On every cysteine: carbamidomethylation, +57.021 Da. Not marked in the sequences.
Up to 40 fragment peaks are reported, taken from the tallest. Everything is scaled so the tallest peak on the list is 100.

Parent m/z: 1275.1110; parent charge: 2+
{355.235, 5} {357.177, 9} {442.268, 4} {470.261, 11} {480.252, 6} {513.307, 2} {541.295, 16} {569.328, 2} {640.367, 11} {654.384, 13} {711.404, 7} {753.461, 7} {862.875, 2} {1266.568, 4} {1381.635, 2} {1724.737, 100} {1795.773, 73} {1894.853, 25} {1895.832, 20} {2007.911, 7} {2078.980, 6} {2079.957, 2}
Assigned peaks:
480.252 y4
1381.635 y12
1724.737 y15 +PMD
862.875 y15++
1795.773 y16 +A
1894.853 y17 +V
2007.911 y18 +L
2078.980 y19 +A
357.177 b4
470.261 b5 +I
541.295 b6 +A
654.384 b7 +L
753.461 b8 +V
442.268 a5
513.307 a6
355.235 internal GIAL
Proposed peptide: LADGIALVAPMDDEQGEETIFSAR with an M+1 precursor (90%)
Chemical formula: C109H174N28O40S; Theoretical neutral mass: 2547.2163 Da; Explained intensity: 86%; Order not fixed by the main ion series: L1-G4, P10-D12, D13-I20, F21-R24

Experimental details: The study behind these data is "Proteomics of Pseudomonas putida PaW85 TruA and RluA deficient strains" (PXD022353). The origin of the sample is Pseudomonas putida KT2440. Digest: trypsin. Spectrometer: LTQ Orbitrap XL.